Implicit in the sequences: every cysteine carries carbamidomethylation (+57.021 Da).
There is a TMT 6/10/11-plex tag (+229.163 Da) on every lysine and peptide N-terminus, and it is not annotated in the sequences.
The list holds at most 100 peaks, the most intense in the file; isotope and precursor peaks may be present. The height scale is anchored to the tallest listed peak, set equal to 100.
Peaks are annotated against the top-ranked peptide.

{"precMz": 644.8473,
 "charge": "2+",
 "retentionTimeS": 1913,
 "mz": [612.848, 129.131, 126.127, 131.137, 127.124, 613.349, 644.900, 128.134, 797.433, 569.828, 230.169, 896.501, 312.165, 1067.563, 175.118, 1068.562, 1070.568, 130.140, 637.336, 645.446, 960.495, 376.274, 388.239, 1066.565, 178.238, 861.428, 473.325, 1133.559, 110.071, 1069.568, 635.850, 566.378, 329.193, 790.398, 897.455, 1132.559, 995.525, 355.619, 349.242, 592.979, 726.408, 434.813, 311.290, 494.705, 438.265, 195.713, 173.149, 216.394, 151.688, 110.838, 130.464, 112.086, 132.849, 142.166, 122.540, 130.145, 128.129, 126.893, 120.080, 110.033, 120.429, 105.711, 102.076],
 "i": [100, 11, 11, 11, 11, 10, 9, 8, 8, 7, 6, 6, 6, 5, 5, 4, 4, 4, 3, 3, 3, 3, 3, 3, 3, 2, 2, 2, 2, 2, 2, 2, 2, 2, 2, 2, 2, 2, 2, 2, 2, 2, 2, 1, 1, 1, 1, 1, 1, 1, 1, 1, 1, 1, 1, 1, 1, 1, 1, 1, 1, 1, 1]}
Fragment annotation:
mz,ion
175.118,y1
329.193,y3
790.398,b6
861.428,b7
960.495,b8
312.165,y3-NH3
797.433,b7-CH4SO
896.501,b8-CH4SO
388.239,a2
612.848,p-CH4SO++
635.850,p-H2O++
112.086,immonium R-NH3
230.169,tag ion
126.127,reporter
127.124,reporter
128.129,reporter
128.134,reporter
129.131,reporter
130.140,reporter
130.145,reporter
131.137,reporter
613.349,p-CH4SO++ isotope
Suggested sequence: GEM[Oxidation]GLGAVPGR
Probability: 90%
Not ruled out: n/a
Modified residues: oxidation on M3 | Calculated mass: 1287.6808 Da | Matched intensity: 71% | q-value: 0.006 | Observed mass: 1287.680 Da

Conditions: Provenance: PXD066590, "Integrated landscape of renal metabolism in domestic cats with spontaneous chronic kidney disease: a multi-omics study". The sample was prepared from Felis catus. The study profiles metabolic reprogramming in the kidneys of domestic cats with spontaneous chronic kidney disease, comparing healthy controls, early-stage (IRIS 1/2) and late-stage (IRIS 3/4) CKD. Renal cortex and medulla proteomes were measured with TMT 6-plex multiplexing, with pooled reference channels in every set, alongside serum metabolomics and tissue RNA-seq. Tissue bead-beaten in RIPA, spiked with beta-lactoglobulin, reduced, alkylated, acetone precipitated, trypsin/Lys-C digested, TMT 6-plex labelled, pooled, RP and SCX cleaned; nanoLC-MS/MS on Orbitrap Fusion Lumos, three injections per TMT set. Experimental condition: material: kidney cortex. Protein cleavage by trypsin. Instrument = Orbitrap Fusion Lumos.